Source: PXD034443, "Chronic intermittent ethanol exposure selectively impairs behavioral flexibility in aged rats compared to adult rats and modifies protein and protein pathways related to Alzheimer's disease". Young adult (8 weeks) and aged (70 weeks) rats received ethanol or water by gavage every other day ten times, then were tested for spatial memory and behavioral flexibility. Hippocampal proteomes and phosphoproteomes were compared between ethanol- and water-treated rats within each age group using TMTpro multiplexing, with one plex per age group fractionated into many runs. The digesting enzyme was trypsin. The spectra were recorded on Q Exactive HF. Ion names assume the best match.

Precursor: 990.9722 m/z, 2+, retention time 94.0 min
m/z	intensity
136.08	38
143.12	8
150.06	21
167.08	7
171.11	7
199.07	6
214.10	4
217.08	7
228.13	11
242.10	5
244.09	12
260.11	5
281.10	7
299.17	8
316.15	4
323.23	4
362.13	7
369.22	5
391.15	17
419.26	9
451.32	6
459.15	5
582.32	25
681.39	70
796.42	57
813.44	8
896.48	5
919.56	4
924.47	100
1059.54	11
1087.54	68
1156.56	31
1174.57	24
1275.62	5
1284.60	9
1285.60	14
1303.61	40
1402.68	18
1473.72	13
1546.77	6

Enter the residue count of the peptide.
14 amino acid residues.

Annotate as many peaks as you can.
150.06 is y1 +M; 281.10 is y2 +M; 419.26 is b1 +[TMTpro]-N; 582.32 is b2 +Y; 681.39 is b3 +V; 796.42 is b4 +D; 924.47 is b5 +Q; 1087.54 is b6 +Y; 1174.57 is b7 +S; 1303.61 is b8 +E; 1402.68 is b9 +V; 1473.72 is b10 +A; 391.15 is y3-H2O; 1156.56 is b7-H2O; 1285.60 is b8-H2O; 896.48 is a5; 1059.54 is a6; 1275.62 is a8; 143.12 is int(VA-CO); 171.11 is int(VA); 199.07 is int(SE-H2O); 217.08 is int(SE); 228.13 is int(VQ); 244.09 is int(DQ); 260.11 is int(QM); 299.17 is int(AVQ); 316.15 is int(SEV); 136.08 is imm Y

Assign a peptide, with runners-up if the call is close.
#1 [TMTpro]-NYVDQYSEVAVQMM | firm

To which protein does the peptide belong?
Prosaposin (Psap, P10960), residues 242 to 255.

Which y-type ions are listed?
y1 and y2.

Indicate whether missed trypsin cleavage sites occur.
Missed cleavages: none.

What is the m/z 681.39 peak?
m/z: 681.39 | Ion: b3 | Description: the first 3 residues (NYV), charge 1+